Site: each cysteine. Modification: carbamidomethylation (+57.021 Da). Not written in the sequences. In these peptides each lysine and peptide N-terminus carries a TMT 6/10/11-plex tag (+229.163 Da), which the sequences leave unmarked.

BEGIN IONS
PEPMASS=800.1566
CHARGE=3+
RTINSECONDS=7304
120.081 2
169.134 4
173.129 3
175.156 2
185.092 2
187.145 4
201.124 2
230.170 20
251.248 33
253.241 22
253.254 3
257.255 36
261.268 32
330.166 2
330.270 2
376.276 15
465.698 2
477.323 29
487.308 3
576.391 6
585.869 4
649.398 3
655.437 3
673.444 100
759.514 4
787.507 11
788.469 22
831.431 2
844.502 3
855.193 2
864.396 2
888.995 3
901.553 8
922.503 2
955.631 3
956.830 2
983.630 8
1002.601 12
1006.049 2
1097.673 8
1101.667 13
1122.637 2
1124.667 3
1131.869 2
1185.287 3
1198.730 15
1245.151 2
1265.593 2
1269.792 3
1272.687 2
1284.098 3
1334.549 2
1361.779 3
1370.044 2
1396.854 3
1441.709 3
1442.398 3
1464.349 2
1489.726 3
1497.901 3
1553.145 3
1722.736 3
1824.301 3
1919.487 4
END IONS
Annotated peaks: {"y1+ +K": 376.28, "y2+ +T": 477.32, "y3+ +V": 576.39, "y4+ +P": 673.44, "y5+ +D": 788.47, "y6+ +I": 901.55, "y7+ +T": 1002.60, "y8+ +V": 1101.67, "b3+ +AKE": 787.51, "b5+ +PV": 983.63, "b6+ +N": 1097.67, "b8++ +TV": 649.40, "b9+ +V": 1396.85, "b10+ +T": 1497.90, "y4-H2O+": 655.44, "a3+": 759.51, "a5+": 955.63, "int. TV-CO": 173.13, "int. TV": 201.12, "int. TID": 330.17, "int. KE": 487.31, "cleaved tag": 230.17}
Rank 1: AKEPVNTVVTIDPVTK
Conf.: 0.99
Other candidates: n/a
Formula: C100[13C]12H191N22[15N]3O31 | Calculated mass: 2397.4451 Da | Intensity explained: 54% | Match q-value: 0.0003 | Source protein: Peptidase S9 prolyl oligopeptidase catalytic domain-containing protein (MGAL_10B015436, A0A8B6CZV8) | Residues: 186-201 | Organism: Mytilus galloprovincialis | Neutral mass: 2397.448 Da | Residues the ladder does not order: A1-E3, P4-V5, T7-V8

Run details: The material is from Mytilus galloprovincialis. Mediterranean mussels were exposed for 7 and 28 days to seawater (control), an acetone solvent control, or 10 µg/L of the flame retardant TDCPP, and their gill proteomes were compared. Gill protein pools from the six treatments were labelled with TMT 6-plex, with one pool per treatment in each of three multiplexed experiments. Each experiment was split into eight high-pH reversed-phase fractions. Sample conditions: run type: fraction series; material: gills; mixed conditions: control, solvent control (acetone) and TDCPP 10 µg/L at 7 and 28 days; extract: high pH reversed-phase peptide fraction; fraction: fraction 5. The protein sample was treated with trypsin for digestion. Acquired on LTQ Orbitrap Elite.